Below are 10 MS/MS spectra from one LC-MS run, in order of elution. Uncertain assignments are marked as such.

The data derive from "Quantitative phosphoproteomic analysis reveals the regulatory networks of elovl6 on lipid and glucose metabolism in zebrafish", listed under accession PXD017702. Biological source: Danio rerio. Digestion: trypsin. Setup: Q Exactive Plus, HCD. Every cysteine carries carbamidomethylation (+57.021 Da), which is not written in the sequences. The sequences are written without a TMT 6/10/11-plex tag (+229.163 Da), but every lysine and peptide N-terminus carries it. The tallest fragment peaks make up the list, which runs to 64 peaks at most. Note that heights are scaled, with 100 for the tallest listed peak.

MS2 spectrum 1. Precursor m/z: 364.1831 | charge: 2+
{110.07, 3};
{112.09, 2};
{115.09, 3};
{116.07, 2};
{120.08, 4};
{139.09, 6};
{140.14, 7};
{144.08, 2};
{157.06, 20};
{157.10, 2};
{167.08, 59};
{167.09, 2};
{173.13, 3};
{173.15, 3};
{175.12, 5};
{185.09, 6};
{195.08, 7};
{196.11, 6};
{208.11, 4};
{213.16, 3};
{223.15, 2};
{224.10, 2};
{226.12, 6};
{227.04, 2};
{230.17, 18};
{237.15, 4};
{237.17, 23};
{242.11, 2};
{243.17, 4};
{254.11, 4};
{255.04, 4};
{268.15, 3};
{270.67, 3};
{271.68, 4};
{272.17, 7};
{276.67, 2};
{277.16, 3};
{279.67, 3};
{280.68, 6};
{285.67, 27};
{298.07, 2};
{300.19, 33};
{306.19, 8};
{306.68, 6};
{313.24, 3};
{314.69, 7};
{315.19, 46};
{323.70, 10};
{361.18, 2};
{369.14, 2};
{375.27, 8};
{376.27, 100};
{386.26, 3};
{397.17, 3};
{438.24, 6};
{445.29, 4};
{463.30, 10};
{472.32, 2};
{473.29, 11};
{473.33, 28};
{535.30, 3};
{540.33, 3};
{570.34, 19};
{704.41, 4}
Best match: no reliable match

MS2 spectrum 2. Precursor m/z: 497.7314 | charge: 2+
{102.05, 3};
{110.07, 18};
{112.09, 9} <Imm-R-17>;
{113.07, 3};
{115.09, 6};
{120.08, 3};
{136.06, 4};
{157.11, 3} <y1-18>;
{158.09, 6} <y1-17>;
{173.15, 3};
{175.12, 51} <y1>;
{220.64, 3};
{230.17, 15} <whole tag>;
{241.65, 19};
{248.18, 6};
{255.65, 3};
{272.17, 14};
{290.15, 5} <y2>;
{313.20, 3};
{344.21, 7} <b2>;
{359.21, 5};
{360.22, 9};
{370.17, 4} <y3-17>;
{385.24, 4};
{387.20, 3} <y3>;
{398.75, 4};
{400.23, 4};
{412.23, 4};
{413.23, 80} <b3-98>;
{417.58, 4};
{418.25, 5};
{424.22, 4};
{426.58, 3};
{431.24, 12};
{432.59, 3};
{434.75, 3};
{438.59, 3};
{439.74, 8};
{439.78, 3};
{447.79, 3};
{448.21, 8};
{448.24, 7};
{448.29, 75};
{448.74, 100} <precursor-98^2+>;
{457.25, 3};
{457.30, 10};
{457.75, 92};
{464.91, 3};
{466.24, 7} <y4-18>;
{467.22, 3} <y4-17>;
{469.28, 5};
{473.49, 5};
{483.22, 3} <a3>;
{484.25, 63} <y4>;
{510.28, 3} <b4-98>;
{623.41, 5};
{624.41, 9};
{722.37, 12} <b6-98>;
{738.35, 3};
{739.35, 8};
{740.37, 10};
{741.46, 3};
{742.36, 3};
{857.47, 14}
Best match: GGS[Phospho]PPDR
Match confidence: 0.90
PTMs: phosphorylation on S3 | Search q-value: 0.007 | Taxon: Danio rerio | Order taken from the database: G1-G2

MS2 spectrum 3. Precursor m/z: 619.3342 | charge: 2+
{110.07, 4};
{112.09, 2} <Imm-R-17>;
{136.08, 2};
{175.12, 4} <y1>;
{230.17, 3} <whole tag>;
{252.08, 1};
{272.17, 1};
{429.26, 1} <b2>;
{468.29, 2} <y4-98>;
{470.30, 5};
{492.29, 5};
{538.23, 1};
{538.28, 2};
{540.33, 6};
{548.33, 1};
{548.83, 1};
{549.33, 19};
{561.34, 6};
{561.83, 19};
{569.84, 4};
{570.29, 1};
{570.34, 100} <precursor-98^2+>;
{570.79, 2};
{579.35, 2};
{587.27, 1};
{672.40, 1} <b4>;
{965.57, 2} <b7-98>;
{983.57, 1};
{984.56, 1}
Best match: AQSRPLT[Phospho]R
Match confidence: 0.50
Lower-ranked matches: something else (0.50)

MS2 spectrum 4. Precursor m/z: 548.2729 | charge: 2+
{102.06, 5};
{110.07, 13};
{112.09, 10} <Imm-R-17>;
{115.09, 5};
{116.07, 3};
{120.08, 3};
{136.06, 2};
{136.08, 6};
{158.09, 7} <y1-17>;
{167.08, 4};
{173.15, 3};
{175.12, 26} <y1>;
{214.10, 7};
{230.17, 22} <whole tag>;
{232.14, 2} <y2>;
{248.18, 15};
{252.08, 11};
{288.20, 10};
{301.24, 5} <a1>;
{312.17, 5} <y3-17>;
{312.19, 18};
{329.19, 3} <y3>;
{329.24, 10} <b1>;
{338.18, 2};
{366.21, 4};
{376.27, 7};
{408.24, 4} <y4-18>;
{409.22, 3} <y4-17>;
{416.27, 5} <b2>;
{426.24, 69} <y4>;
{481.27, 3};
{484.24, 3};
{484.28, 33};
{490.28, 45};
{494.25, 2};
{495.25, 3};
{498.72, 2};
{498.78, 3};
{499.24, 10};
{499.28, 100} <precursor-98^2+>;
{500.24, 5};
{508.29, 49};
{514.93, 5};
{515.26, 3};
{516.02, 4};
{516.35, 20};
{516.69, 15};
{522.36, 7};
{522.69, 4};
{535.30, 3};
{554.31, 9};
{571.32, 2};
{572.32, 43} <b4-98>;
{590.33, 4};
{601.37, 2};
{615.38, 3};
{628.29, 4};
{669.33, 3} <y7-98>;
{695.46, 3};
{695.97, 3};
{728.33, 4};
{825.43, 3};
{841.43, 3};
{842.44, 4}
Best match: VSSS[Phospho]PPGR
Match confidence: 0.85
Lower-ranked matches: VSS[Phospho]SPPGR (0.10)
PTMs: phosphorylation on S4 | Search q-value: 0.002 | Taxon: Danio rerio | Order taken from the database: S3-S4

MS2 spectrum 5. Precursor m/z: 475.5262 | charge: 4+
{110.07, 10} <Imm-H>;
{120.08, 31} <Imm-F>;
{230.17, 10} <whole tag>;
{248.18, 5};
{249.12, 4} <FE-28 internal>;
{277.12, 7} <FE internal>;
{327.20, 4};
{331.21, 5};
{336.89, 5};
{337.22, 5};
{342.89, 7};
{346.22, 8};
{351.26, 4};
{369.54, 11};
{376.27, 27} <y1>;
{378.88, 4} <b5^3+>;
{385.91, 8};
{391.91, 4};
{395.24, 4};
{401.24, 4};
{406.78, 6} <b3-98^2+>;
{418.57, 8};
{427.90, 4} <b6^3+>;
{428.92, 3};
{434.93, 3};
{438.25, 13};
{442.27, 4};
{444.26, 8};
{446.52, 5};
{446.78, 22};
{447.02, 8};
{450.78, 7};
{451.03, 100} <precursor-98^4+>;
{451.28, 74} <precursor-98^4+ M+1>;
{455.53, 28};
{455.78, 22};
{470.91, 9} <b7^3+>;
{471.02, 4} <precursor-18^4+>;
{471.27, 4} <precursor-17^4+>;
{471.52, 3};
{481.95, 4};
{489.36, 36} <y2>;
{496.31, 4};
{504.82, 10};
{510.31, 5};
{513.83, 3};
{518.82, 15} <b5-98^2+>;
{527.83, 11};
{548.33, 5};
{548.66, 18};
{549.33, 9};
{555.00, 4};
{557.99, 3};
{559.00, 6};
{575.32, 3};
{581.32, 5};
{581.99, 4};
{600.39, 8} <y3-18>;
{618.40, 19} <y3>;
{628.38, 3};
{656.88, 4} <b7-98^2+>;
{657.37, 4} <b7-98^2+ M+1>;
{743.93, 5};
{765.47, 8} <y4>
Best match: KRS[Phospho]SHFELK
Match confidence: 0.70
Lower-ranked matches: KRSS[Phospho]HFELK (0.10); something else (0.20)

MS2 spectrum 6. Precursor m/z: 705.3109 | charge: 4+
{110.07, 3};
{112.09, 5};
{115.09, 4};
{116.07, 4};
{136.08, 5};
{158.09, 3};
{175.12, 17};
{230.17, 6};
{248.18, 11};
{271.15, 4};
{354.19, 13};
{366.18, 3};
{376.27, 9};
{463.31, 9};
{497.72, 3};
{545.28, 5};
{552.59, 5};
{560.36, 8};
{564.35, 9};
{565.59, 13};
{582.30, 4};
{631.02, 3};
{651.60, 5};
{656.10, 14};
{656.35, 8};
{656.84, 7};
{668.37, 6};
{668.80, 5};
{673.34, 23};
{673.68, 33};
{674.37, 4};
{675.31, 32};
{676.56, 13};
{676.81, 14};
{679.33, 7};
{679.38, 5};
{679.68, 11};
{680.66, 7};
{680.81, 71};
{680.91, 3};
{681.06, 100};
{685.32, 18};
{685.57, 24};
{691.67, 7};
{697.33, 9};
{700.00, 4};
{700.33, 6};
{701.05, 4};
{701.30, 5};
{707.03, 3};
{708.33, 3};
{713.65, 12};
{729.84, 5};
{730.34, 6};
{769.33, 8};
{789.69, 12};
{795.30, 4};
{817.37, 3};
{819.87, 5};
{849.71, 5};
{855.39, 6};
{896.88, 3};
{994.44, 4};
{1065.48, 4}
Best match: no reliable match

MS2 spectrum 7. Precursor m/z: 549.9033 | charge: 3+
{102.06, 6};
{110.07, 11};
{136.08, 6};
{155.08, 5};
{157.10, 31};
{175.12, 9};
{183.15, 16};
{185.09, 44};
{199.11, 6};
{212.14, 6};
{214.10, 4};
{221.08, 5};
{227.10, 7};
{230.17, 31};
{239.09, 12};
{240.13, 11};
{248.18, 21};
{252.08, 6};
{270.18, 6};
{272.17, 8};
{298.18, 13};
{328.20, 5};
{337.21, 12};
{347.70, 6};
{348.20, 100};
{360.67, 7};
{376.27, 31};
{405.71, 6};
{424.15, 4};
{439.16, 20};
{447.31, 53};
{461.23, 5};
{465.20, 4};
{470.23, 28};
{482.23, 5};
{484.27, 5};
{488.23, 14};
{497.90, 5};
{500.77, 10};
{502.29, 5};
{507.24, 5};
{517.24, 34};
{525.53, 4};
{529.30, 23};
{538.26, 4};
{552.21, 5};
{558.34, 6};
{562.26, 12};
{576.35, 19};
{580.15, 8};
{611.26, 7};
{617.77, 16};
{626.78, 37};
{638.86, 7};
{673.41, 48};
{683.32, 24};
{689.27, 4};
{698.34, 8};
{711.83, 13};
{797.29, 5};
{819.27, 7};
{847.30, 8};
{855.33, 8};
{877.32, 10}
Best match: no confident match

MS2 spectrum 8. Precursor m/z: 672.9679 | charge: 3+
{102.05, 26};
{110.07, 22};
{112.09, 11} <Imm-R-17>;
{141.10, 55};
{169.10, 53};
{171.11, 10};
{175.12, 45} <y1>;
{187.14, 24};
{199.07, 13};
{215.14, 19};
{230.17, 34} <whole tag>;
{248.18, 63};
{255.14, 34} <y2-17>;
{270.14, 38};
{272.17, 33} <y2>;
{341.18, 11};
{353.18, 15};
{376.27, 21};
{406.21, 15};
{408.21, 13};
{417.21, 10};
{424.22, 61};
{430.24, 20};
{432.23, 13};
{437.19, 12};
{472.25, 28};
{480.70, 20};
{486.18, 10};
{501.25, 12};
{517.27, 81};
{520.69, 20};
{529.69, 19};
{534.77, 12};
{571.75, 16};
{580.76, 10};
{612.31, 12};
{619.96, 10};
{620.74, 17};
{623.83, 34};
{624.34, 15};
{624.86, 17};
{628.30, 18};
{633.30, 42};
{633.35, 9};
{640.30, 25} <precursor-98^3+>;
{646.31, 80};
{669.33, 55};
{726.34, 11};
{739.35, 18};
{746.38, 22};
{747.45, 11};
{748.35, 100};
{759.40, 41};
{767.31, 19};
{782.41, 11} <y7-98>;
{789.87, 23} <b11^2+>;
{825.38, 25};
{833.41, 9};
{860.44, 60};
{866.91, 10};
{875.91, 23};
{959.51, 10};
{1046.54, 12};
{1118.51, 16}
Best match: M[Oxidation]GSY[Phospho]PYLRGIDS[Phospho]PR
Match confidence: 0.25
Lower-ranked matches: M[Oxidation]GS[Phospho]YPYLRGIDS[Phospho]PR (0.20); something else (0.55)

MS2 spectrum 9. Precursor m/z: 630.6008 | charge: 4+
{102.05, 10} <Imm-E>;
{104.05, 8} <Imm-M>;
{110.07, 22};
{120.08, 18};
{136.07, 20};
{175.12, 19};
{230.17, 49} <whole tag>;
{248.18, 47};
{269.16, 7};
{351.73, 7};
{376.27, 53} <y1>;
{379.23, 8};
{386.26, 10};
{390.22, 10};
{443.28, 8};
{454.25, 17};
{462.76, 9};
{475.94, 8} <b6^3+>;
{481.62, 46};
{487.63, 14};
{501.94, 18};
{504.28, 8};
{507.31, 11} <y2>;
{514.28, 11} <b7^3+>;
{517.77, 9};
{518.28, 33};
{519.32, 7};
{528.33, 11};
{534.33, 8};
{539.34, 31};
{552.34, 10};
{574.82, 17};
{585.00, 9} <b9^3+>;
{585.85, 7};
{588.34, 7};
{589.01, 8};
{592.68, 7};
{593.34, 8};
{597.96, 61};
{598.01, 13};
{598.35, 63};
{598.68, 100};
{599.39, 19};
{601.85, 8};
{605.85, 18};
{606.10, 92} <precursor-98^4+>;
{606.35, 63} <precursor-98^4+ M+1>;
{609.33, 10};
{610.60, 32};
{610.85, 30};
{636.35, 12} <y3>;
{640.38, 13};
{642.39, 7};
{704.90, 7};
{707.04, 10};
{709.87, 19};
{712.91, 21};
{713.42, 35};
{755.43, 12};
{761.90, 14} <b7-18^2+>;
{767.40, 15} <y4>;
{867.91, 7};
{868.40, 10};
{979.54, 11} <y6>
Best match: QKAS[Phospho]KDDIVMEMK
Match confidence: 0.45
Lower-ranked matches: something else (0.55)

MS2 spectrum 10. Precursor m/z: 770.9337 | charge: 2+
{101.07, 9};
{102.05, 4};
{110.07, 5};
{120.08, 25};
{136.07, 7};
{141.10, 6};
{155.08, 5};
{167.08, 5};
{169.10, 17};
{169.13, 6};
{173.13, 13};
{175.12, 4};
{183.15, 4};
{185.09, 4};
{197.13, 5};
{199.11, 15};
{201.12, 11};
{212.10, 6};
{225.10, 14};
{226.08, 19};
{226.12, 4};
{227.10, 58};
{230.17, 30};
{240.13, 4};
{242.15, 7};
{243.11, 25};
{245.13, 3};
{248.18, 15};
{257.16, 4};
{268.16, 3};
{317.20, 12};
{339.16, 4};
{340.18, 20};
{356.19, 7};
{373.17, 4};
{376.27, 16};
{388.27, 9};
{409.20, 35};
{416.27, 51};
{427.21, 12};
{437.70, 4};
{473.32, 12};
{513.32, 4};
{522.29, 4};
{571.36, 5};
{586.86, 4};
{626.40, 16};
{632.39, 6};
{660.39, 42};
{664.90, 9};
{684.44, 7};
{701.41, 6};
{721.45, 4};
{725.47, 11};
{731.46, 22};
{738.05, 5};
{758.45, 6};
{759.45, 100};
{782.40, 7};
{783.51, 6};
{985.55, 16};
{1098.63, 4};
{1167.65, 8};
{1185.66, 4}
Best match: not identified